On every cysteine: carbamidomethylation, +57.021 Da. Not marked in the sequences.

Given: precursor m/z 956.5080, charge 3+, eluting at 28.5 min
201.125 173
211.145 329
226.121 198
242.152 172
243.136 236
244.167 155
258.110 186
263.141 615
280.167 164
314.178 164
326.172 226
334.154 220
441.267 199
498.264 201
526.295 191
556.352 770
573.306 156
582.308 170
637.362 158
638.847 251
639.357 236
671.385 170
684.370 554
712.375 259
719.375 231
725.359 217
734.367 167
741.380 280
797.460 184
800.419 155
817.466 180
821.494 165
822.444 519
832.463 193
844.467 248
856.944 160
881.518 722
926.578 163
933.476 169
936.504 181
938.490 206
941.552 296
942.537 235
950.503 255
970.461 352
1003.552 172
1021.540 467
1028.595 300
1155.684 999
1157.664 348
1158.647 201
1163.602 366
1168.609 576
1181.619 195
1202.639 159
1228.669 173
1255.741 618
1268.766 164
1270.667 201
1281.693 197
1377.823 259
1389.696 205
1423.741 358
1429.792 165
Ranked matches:
  IPDATPLLDASSLEYLFAQGQYDLVK [probable, 90%]
Formula: C132H203N29O42
Calculated monoisotopic mass: 2866.4640 Da
Mass error: +13.3 ppm
Matched intensity: 25%
Bonds covered: 13 of 25
Residues the ladder does not order: I1-P2, A4-T5, P6-L8, A10-S12, L13-E14, G20-Q21, Y22-K26
Fragment assignments: b2 = 211.145; b3 = 326.172; b5 = 498.264; y5 = 637.362; b8 = 821.494; y7 = 822.444; y8-NH3 = 933.476; b9 = 936.504; y8 = 950.503; y9 = 1021.540; b12-H2O = 1163.602; y10 = 1168.609; b12 = 1181.619; y11 = 1281.693; b14 = 1423.741

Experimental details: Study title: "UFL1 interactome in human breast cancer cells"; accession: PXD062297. The sample was sourced from Homo sapiens. The sample: strain: MDA-MB-231; material: cells; genotype: stable expression of Flag-UFL1; treatment: MG132; anti-Flag pull-down of Flag-UFL1; time: 6 h MG132; extract: anti-Flag immunoprecipitate, in-gel tryptic digest. Digestion of the proteins employed trypsin. Spectra from Q Exactive, fragmentation method HCD.